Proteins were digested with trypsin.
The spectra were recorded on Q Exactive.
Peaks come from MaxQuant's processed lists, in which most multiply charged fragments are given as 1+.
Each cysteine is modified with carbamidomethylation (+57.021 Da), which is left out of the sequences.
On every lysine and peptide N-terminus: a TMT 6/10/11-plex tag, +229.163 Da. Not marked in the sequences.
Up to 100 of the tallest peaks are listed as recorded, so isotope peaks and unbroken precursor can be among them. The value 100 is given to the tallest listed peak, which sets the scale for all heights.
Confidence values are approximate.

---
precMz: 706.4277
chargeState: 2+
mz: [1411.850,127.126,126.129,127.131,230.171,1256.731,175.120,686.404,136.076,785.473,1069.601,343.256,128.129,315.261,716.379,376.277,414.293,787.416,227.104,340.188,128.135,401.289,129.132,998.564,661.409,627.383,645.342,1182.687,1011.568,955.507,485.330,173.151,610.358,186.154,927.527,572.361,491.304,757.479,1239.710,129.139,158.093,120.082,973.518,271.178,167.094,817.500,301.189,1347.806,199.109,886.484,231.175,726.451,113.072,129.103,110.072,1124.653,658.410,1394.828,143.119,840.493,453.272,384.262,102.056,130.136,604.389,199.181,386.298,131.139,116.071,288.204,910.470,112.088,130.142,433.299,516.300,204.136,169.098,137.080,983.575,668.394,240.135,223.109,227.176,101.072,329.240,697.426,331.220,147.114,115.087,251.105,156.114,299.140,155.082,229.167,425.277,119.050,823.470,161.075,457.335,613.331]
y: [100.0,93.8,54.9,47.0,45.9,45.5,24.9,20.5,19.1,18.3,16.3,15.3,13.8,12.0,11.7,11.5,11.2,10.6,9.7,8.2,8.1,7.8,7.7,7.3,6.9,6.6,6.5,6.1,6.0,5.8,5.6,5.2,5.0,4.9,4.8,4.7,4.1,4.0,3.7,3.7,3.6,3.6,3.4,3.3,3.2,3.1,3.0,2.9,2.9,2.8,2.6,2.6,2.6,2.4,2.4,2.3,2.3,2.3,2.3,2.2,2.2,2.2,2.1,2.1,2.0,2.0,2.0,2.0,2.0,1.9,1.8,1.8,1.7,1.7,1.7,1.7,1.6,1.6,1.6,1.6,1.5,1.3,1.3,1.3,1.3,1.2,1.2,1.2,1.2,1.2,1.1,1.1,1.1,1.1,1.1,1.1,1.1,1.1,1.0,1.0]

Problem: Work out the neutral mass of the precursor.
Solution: 1410.841 Da [(m/z − 1.00728) × 2].

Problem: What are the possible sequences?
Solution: LAASNVPELIR, almost certain, 99%

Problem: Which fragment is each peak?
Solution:
175.120	y1
288.204	y2
401.289	y3
627.383	y5
726.451	y6
840.493	y7
927.527	y8
998.564	y9
1069.601	y10
343.256	b1
414.293	b2
485.330	b3
572.361	b4
686.404	b5
785.473	b6
1011.568	b8
1124.653	b9
158.093	y1-NH3
271.178	y2-NH3
384.262	y3-NH3
610.358	y5-NH3
823.470	y7-NH3
668.394	b5-H2O
315.261	a1
386.298	a2
457.335	a3
658.410	a5
757.479	a6
983.575	a8
697.426	precursor-H2O++
1411.850	precursor
340.188	internal PEL
453.272	internal PELI
102.056	immonium E
112.088	immonium R-NH3
230.171	cleaved tag
126.129	reporter
127.126	reporter
127.131	reporter
128.129	reporter
128.135	reporter
129.132	reporter
129.139	reporter
130.136	reporter
130.142	reporter
131.139	reporter
231.175	cleaved tag isotope

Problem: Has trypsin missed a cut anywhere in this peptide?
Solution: None present.

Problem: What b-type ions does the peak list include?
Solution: b1, b2, b3, b4, b5, b6, b8 and b9.